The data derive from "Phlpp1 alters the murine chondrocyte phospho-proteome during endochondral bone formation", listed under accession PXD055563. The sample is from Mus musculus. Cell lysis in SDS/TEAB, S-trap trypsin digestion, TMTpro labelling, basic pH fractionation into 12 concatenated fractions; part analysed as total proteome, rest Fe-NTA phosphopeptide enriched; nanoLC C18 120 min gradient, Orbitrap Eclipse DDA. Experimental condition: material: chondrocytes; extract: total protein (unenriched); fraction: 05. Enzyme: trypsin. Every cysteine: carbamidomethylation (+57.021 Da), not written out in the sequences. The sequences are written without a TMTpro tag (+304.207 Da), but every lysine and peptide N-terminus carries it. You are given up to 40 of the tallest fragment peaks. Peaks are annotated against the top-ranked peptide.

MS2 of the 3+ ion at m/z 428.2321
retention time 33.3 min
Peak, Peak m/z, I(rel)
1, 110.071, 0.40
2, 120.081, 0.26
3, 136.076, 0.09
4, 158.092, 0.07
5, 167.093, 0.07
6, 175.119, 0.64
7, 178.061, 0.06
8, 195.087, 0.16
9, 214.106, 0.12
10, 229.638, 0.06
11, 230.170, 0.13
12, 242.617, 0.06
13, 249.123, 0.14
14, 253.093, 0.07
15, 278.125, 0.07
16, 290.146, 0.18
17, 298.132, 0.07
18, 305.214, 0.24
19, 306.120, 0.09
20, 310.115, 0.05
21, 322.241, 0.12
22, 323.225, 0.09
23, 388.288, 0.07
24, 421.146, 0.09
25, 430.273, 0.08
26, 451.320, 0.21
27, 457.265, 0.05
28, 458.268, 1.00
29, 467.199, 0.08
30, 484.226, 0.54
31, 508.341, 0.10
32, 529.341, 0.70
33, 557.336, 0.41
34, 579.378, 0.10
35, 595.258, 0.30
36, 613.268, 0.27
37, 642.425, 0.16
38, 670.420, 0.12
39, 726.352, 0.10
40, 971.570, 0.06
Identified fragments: [(175.119, "y1 +R"), (290.146, "y2 +D"), (214.106, "y3²⁺ +H"), (484.226, "y4 +G"), (242.617, "y4²⁺"), (613.268, "y5 +E"), (726.352, "y6 +L"), (458.268, "b1 +H[Oxidation]"), (229.638, "b1²⁺"), (557.336, "b2 +V"), (670.420, "b3 +L"), (158.092, "y1-NH3"), (467.199, "y4-NH3"), (595.258, "y5-H2O"), (298.132, "y5-H2O²⁺"), (430.273, "a1"), (529.341, "a2"), (642.425, "a3"), (167.093, "int GH-CO"), (195.087, "int GH"), (253.093, "int HD"), (310.115, "int GHD"), (110.071, "H immonium"), (305.214, "cleaved tag")]
Assignment: H[Oxidation]VLEGHDR (high)
Modifications: oxidation on H1
Elemental formula: C48[13C]7H88N16[15N]2O17
Calculated monoisotopic mass: 1281.6750 Da
Precursor error: -0.4 ppm
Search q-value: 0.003
Protein: Coatomer subunit alpha (Copa, Q8CIE6)
Organism: Mus musculus
Order taken from the database: none